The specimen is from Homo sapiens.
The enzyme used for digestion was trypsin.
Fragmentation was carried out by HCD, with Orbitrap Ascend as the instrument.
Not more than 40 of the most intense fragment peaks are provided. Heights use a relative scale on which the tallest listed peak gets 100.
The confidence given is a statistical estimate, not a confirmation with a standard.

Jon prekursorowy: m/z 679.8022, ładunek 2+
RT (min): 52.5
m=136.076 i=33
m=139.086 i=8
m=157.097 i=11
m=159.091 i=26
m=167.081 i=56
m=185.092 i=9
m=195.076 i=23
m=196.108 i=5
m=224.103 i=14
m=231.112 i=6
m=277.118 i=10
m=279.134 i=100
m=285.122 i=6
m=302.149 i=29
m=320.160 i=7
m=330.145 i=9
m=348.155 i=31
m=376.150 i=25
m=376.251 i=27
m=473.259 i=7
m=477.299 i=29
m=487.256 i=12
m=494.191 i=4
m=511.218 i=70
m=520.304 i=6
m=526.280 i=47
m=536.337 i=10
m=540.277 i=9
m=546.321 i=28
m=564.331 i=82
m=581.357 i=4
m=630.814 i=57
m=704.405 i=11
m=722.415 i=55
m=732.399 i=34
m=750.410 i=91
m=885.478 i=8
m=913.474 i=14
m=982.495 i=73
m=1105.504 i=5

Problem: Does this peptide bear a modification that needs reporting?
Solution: Yes, the peptide is modified: a TMTpro tag on the N-terminus and phosphorylation on S6.

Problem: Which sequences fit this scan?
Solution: (+304.21)-ATSWYS(+79.97)PY
Reliability: high

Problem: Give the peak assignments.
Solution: 279.13 (y2) | 376.25 (b1) | 477.30 (b2) | 564.33 (b3) | 750.41 (b4) | 913.47 (b5) | 348.16 (y3-H3PO4) | 511.22 (y4-H3PO4) | 546.32 (b3-H2O) | 732.40 (b4-H2O) | 982.50 (b6-H3PO4) | 536.34 (a3) | 722.42 (a4) | 885.48 (a5) | 630.81 (parent-H3PO4 2+) | 136.08 (imm. Y) | 159.09 (imm. W)

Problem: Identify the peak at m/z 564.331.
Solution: The m/z 564.331 peak is b3, meaning the first 3 residues (ATS), charge 1+.

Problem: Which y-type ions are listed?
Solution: y2.

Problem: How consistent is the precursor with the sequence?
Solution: Error in ppm: -1.3 (calculated m/z 679.8031).

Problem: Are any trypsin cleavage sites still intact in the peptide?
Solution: It has none.